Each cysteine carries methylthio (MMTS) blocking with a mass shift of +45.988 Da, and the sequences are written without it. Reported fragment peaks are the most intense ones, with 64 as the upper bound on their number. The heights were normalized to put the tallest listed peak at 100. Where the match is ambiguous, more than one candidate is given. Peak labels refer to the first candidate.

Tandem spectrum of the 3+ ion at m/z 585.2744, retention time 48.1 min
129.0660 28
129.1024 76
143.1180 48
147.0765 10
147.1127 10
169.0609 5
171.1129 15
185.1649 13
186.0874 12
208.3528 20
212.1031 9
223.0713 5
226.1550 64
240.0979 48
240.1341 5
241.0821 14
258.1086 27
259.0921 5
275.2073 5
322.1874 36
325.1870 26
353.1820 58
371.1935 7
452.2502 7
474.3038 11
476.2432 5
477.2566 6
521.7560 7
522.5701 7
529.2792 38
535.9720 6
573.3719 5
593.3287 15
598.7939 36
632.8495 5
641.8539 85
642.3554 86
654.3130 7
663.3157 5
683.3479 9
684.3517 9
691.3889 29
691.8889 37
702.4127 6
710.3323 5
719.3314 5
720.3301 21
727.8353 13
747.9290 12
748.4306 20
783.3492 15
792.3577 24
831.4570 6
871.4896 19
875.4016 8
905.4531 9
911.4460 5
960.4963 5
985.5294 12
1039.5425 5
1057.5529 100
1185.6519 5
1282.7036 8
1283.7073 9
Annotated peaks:
322.1874 → y2 +FR
720.3301 → y6
905.4531 → y8 +GK
521.7560 → y9^2 +H
598.7939 → y11^2 +PG
663.3157 → y12^2 +E
727.8353 → y13^2 +E
792.3577 → y14^2 +E
171.1129 → b2 +GL
654.3130 → y12-H2O^2
783.3492 → y14-H2O^2
143.1180 → a2
Assignment: GLEEEPGHGKPEGDFR
ID confidence: 0.99
Mods: none; Elemental formula: C75H112N22O27; Mass error: -3.1 ppm; Explained intensity: 18%; Species: Mus musculus; Measured neutral mass: 1752.801 Da

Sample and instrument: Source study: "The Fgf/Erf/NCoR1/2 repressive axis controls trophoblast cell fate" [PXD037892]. The sample analysed here came from Mus musculus. Conditions of this sample: strain: TSGFP trophoblast stem cell line; material: trophoblast stem cells; genotype: Tbl1x-3xFlag overexpression; treatment: PD0325901; dose: 3 µM; extract: anti-FLAG co-immunoprecipitation of nuclear extract, on-bead digest; method: Q Exactive HF. Peptides were generated by digestion with trypsin. Fragmentation technique: HCD.